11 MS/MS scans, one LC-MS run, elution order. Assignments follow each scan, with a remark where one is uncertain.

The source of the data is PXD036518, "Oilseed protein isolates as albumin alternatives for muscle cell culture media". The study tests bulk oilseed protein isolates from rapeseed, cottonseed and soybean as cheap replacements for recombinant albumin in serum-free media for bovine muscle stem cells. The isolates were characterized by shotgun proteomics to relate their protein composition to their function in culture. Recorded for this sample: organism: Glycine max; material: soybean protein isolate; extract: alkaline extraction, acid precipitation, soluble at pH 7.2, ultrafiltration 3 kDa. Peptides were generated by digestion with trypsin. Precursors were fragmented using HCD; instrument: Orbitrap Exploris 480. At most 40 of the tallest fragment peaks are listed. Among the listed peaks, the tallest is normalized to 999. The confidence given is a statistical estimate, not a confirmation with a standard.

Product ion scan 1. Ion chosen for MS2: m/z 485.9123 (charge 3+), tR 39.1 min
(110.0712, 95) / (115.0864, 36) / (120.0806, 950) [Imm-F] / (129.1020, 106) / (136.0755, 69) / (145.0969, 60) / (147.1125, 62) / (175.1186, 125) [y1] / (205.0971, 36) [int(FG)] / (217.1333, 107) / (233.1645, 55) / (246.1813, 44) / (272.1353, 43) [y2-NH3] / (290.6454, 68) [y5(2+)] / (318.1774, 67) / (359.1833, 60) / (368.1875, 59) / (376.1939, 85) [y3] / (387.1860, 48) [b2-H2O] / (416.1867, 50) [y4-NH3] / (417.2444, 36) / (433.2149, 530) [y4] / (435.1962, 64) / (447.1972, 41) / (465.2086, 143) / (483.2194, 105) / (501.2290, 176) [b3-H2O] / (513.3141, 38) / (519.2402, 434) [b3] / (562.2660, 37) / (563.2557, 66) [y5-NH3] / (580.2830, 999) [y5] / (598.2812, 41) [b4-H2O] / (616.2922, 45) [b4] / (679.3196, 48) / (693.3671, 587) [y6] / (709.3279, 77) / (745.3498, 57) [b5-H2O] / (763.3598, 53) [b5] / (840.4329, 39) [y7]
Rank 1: NK[Hex]NPFLFGSNR, likely, 75%

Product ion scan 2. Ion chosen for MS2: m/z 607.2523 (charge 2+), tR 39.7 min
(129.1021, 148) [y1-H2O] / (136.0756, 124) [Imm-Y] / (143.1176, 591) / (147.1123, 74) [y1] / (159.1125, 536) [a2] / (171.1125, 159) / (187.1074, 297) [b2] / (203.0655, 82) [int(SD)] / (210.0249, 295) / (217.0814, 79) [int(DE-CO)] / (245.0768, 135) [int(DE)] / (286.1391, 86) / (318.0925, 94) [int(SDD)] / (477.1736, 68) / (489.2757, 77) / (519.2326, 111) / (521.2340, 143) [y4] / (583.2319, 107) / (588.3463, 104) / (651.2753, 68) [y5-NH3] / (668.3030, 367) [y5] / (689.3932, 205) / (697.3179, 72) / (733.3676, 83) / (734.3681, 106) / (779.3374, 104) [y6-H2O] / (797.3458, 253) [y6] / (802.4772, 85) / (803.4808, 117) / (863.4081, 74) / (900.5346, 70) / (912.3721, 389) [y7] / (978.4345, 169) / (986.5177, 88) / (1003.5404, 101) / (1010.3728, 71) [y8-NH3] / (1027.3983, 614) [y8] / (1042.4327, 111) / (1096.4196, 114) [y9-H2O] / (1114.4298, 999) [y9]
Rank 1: VSDDEFNN[Ammonia-loss]YK, unlikely, 35%; alternatively VSDDEFN[Ammonia-loss]NYK, unlikely, 35%

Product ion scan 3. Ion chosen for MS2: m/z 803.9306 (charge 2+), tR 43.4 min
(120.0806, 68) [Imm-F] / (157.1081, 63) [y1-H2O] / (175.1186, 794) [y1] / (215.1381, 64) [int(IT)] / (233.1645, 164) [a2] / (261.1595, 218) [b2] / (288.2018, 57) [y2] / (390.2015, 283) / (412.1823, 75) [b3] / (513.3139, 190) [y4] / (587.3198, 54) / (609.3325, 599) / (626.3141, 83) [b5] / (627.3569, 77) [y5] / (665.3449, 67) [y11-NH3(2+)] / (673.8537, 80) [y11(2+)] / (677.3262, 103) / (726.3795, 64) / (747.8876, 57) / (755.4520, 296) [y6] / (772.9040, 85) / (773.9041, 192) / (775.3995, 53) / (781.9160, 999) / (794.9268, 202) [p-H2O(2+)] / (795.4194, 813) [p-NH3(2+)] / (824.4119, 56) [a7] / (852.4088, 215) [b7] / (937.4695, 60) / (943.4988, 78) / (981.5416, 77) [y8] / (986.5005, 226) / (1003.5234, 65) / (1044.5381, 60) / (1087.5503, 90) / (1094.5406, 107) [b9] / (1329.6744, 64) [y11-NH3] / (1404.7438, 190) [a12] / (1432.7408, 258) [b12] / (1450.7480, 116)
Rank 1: LFEITPEKNPQLR + a sodium ion in place of a proton (+21.982 Da) (site open), probable, 90%

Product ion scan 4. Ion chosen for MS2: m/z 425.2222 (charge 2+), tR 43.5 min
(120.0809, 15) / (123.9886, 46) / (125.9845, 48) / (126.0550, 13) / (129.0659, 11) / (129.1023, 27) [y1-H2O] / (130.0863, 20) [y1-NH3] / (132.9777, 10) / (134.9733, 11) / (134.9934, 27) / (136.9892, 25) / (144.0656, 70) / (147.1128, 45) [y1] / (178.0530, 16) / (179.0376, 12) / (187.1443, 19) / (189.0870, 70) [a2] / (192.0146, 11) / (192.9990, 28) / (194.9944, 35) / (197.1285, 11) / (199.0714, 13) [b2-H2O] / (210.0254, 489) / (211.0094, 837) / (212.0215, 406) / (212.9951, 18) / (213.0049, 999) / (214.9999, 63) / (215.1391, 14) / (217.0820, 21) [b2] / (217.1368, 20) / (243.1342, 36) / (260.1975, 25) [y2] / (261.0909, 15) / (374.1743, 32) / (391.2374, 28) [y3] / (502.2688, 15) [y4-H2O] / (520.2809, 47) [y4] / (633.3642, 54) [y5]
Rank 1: DTLEMIK, probable, 85%
Mods: none; Backbone bonds with an ion: 5 of 6

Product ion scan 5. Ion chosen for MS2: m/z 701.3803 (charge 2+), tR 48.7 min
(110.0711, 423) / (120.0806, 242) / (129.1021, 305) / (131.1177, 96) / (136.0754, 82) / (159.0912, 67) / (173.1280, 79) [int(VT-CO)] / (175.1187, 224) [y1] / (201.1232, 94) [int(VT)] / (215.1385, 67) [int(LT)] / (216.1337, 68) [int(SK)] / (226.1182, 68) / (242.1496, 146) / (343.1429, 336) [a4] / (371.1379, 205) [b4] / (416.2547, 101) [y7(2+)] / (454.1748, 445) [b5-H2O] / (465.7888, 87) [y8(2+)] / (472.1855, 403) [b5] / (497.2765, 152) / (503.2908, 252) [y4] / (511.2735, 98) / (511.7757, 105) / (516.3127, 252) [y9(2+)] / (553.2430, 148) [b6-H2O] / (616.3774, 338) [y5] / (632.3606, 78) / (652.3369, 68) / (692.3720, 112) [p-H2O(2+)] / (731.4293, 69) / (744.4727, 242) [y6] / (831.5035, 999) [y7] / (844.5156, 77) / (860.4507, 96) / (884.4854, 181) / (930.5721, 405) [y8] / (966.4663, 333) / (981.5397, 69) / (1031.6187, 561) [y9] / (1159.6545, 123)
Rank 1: C[Pyro-carbamidomethyl]AGVTVSKLTLNR, likely, 70%

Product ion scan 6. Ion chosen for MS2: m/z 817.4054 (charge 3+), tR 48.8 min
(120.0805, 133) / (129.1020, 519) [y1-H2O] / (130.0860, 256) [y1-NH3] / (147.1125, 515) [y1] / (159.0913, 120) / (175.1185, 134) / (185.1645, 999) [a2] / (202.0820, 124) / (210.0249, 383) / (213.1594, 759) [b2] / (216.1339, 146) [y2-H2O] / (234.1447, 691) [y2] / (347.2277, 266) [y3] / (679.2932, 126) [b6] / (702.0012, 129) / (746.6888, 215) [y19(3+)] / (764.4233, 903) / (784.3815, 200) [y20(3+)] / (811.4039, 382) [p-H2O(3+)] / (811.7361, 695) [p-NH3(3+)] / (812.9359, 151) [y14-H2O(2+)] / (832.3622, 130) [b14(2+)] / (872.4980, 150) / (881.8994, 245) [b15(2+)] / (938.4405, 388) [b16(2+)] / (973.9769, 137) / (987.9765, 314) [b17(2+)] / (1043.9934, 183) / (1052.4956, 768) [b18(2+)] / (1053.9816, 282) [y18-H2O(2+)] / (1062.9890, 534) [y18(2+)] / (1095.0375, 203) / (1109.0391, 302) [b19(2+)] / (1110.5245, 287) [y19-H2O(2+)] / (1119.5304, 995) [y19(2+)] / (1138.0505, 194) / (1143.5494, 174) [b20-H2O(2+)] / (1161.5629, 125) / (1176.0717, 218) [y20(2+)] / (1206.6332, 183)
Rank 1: VLLGEEEEQRQQEGVIVELSK with a calcium ion in place of two protons (+37.947 Da) (unlocalised), probable, 90%
Organism: Glycine max

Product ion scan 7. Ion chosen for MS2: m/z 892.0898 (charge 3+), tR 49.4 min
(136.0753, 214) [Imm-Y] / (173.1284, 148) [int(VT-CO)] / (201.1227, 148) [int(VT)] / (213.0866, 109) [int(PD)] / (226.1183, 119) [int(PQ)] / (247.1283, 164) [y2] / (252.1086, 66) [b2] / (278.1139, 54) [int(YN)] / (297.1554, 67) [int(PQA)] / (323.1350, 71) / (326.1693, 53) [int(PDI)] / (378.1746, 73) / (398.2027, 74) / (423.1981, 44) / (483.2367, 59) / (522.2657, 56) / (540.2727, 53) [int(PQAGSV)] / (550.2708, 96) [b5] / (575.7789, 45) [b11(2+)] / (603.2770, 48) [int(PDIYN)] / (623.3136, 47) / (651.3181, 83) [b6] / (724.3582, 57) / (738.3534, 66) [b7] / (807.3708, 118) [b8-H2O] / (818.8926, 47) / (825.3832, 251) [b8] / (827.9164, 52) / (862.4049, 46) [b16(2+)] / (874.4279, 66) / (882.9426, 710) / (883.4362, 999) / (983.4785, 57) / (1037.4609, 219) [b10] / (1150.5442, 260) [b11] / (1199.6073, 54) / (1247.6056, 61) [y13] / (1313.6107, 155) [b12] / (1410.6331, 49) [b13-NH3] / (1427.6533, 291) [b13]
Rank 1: HNIGQTSSPDIYNPQAGSVTTATSLD, probable, 90%
Mods: none; Backbone bonds with an ion: 11 of 25; Organism: Glycine max; Termini: one end was not made by the enzyme

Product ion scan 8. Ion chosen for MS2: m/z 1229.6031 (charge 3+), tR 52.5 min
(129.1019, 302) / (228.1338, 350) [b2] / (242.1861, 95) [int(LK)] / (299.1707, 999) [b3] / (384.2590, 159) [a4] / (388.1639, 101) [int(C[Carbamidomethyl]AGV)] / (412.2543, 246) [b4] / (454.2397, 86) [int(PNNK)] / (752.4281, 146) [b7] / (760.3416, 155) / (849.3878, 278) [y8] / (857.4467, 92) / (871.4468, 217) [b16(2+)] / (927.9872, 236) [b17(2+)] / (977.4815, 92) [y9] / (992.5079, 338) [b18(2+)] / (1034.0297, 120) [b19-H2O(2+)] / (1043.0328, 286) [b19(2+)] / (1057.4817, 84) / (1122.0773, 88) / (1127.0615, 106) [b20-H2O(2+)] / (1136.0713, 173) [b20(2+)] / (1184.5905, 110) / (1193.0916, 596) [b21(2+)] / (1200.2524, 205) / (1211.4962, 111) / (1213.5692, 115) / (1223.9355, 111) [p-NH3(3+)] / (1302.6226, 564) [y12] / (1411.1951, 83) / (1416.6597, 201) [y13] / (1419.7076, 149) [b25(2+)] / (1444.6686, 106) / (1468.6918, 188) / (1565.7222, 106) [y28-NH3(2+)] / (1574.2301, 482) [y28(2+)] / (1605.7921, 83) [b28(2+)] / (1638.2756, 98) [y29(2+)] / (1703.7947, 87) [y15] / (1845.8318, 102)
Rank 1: LNALKPDNRIESEGGFIETWNPNNKPFQC[Carbamidomethyl]AGVA, probable, 90%
Mods: carbamidomethylation on C29; Backbone bonds with an ion: 14 of 32; Termini: one end was not made by the enzyme

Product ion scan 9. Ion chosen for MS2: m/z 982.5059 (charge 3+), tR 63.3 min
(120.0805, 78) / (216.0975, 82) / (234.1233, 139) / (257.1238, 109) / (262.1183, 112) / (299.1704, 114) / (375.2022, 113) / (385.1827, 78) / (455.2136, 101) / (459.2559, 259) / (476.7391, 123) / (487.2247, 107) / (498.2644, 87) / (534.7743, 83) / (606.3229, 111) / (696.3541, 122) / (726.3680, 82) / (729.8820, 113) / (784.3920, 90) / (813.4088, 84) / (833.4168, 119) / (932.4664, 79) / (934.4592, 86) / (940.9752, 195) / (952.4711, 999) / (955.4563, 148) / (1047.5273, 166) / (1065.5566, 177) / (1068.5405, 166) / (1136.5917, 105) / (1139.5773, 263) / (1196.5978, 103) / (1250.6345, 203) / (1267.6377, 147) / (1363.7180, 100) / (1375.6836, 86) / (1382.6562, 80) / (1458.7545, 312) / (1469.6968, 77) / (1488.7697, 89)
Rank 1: unidentified

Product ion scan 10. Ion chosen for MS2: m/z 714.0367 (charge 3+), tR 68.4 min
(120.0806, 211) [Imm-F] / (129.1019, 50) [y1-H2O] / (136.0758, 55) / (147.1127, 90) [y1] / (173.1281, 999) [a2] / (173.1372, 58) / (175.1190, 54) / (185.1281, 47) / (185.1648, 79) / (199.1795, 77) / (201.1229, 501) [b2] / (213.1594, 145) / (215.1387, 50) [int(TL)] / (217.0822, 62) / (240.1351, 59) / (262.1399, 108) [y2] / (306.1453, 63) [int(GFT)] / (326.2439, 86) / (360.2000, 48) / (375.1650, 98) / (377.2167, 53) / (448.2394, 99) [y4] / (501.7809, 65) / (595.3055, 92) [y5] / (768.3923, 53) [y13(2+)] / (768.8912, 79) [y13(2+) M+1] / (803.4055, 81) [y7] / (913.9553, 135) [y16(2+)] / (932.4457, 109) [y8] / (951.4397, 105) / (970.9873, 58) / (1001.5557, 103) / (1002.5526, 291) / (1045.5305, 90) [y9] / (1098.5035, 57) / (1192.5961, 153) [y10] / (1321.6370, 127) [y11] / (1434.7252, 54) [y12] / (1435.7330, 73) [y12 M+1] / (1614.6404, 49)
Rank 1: SILSGFTLEFLEHAFSVDK, confident, 99%
Mods: none; Backbone bonds with an ion: 13 of 18; Organism: Glycine max; Termini: one end was not made by the enzyme

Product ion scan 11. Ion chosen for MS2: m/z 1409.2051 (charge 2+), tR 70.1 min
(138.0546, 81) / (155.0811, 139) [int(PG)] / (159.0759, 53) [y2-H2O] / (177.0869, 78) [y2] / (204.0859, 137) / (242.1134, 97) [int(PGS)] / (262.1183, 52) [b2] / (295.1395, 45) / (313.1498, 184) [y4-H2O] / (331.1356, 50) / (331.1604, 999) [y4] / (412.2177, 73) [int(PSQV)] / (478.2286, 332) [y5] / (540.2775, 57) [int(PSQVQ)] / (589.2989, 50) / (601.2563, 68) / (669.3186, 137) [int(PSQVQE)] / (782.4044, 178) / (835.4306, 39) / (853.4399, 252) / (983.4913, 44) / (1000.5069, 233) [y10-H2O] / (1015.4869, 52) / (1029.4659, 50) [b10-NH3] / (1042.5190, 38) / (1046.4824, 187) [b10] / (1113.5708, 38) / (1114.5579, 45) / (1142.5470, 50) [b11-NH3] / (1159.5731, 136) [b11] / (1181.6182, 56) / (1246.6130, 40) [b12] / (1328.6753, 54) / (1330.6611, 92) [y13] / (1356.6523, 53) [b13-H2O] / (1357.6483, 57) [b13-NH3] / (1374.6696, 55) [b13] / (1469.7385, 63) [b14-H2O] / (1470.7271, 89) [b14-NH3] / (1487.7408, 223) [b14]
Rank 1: NFLAGSQDNVISQIPSQVQELAFPGSA, probable, 90%
Mods: none; Backbone bonds with an ion: 9 of 26; Termini: one end was not made by the enzyme